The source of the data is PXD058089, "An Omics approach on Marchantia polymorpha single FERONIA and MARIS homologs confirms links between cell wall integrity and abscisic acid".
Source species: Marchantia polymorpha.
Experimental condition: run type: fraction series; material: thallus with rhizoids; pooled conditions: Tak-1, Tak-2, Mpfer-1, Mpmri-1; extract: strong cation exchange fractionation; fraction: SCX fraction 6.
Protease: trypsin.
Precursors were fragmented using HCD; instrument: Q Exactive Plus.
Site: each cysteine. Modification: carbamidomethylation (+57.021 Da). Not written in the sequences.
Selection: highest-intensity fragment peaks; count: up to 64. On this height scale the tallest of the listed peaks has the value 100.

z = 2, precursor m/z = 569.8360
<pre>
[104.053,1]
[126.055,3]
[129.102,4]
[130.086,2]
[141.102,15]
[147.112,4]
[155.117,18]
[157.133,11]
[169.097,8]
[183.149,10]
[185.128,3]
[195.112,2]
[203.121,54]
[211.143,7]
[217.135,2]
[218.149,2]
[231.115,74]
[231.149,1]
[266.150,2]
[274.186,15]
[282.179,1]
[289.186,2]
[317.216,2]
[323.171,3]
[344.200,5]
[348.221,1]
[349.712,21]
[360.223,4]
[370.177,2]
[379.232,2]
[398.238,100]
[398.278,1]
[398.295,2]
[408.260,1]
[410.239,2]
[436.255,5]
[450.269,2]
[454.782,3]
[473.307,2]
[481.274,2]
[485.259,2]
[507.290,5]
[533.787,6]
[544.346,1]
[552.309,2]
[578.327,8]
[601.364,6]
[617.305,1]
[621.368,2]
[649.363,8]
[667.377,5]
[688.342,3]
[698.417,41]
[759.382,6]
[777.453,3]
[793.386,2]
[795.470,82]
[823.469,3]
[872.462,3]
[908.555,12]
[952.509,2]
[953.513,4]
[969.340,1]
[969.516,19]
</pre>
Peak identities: 147.11 -> y1 +K, 218.15 -> y2 +A, 289.19 -> y3 +A, 360.22 -> y4 +A, 473.31 -> y5 +I, 544.35 -> y6 +A, 601.36 -> y7 +G, 698.42 -> y8 +P, 349.71 -> y8++, 795.47 -> y9 +P, 398.24 -> y9++, 908.56 -> y10 +L, 454.78 -> y10++, 231.12 -> b2 +VM, 344.20 -> b3 +L, 129.10 -> y1-H2O, 130.09 -> y1-NH3, 203.12 -> a2, 157.13 -> int(AI-CO), 183.15 -> int(LP-CO), 185.13 -> int(AI), 195.11 -> int(PP), 211.14 -> int(LP), 323.17 -> int(PPGA), 410.24 -> int(PGAIA), 436.26 -> int(PPGAI), 481.27 -> int(PGAIAA), 507.29 -> int(PPGAIA), 104.05 -> imm. M
Best candidate: VMLPPGAIAAAK
Probability: 0.99
Modified residues: none
Mass error: -0.5 ppm
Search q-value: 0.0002
Protein: Aminotransferase class I/classII large domain-containing protein (AXG93_4689s1670, A0A176WKI5)
Order not shown by the fragments: V1-M2